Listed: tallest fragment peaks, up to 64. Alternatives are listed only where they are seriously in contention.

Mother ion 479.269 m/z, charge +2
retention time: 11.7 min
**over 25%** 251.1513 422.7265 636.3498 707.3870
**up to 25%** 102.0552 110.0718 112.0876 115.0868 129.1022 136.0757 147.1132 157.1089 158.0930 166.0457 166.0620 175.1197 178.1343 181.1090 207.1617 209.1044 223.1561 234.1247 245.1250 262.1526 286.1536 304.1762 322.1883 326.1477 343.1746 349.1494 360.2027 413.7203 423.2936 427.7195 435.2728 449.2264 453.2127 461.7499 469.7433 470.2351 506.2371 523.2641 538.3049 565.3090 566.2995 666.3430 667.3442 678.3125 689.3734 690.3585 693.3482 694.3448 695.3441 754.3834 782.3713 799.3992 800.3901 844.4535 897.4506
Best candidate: LHALYGQR
How sure: 99%
Modified residues: none
Formula: C43H68N14O11
Explained intensity: 70%
Cleavages seen: 6 of 7
Source protein: Lipoprotein, putative (DVU_2583, Q728M0)
Residues: 158-165
Organism: Nitratidesulfovibrio vulgaris
Order taken from the database: G6-Q7
Fragment matches: 110.0718 imm(H), 112.0876 imm(R-NH3), 136.0757 imm(Y), 157.1089 y_1-H2O, 158.0930 y_1-NH3, 175.1197 y_1, 181.1090 int(HA-CO), 209.1044 int(HA), 223.1561 a_2, 251.1513 b_2, 286.1536 y_2-NH3, 304.1762 b_3-H2O, 322.1883 b_3, 343.1746 y_3-NH3, 349.1494 int(YGQ), 360.2027 y_3, 422.7265 y_7 2+, 435.2728 b_4, 506.2371 y_4-NH3, 523.2641 y_4, 636.3498 y_5, 690.3585 y_6-NH3, 707.3870 y_6, 844.4535 y_7

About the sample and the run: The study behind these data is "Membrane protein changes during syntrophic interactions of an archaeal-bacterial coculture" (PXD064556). The study covers Nitratidesulfovibrio vulgaris str. Hildenborough and Methanococcus maripaludis S2. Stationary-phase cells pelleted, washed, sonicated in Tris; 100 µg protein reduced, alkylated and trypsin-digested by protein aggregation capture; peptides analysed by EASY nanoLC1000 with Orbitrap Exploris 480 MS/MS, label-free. The digestion used trypsin. Spectra were acquired by HCD fragmentation; the instrument was Orbitrap Exploris 480.